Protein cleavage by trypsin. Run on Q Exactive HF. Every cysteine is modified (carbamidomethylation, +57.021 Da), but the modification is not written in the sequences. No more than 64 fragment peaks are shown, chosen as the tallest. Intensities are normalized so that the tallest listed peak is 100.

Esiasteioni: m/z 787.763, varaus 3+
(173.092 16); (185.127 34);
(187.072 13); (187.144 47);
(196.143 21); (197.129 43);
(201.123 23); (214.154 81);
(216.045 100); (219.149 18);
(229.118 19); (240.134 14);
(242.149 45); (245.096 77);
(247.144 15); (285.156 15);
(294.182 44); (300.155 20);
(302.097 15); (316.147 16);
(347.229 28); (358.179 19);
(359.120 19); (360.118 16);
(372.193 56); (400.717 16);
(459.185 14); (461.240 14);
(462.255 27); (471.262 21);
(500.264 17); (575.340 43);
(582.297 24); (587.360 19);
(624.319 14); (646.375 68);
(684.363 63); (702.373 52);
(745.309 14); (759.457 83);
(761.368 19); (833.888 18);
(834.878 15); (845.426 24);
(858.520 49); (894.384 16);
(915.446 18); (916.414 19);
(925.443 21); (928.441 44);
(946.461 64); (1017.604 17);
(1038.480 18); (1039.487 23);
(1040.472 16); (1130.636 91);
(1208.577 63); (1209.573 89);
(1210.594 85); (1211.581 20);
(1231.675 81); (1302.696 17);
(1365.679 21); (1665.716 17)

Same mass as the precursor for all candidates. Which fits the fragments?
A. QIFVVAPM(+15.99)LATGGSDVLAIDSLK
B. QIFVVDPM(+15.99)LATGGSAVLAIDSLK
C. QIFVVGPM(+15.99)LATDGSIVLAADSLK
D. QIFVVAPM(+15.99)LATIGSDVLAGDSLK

B, which is QIFVVDPM(+15.99)LATGGSAVLAIDSLK.

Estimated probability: 99%
What each peak is:
internal AT	173.092
internal LA	185.127
internal SL	201.123
a2	214.154
internal FV-CO	219.149
internal ID	229.118
b2	242.149
internal PM(+15.99)	245.096
internal FV	247.144
internal AID	300.155
internal IDS	316.147
y3	347.229
internal PM(+15.99)L	358.179
internal DPM(+15.99)	360.118
b3-NH3	372.193
internal FVVD	461.240
y4	462.255
b4-NH3	471.262
y5	575.340
b5	587.360
y6	646.375
b6-H2O	684.363
b6	702.373
y7	759.457
y8	858.520
b8	946.461
y12	1130.636
y13	1231.675